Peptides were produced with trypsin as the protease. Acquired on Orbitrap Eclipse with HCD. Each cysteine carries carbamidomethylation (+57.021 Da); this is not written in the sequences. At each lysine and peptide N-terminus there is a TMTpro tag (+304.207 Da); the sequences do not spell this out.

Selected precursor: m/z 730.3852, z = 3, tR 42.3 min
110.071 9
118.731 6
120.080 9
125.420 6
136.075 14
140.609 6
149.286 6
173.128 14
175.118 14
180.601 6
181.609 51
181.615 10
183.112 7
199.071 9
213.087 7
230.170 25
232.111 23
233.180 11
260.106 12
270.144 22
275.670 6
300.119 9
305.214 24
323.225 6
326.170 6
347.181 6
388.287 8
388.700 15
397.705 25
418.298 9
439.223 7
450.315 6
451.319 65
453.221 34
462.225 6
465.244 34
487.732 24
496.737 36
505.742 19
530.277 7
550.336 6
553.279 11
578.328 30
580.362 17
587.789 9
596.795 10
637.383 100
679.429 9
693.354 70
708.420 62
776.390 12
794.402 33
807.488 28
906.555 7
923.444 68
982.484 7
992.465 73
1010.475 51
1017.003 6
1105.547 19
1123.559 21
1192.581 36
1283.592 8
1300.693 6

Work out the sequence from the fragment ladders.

The neutral mass is 2188.134 Da for the 3+ precursor at m/z 730.3852.

y series (read from the C-terminus; start 19.018, water plus a proton):
y1 451.319: +432.301 = K(+304.21)
y2 580.362: +129.043 = E
y3 637.383: +57.021 = G
y4 708.420: +71.037 = A
y5 807.488: +99.068 = V
y6 906.555: +99.067 = V
End of the y ladder to MH+: 1282.59 = a gap of unknown composition

With a proton (1.007) as the starting point, the b ladder from the N-terminus reads:
b1 465.244: +464.237 = C(+57.02) with the terminal +304.21
b2 578.328: +113.084 = L/I
b3 693.354: +115.026 = D
b4 794.402: +101.048 = T
b5 923.444: +129.042 = E
b6 1010.475: +87.031 = S
b7 1123.559: +113.084 = L/I
b8 1283.592: +160.033 = C(+57.02)

The matching sequence is CIDTESLCVVAGEK, which has a calculated mass of 2188.136 Da. Caveat: nothing in these steps tells L from I.

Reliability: confident
Peaks accounted for: int CV-CO = 232.11 | int CV = 260.11 | cleaved tag = 305.21 | y1 = 451.32 | b1 = 465.24 | a2 = 550.34 | b2 = 578.33 | y2 = 580.36 | y3 = 637.38 | b3 = 693.35 | y4 = 708.42 | b4-H2O = 776.39 | b4 = 794.40 | y5 = 807.49 | y6 = 906.56 | b5 = 923.44 | a6 = 982.48 | b6-H2O = 992.47 | b6 = 1010.48 | b7-H2O = 1105.55 | b7 = 1123.56 | b8 = 1283.59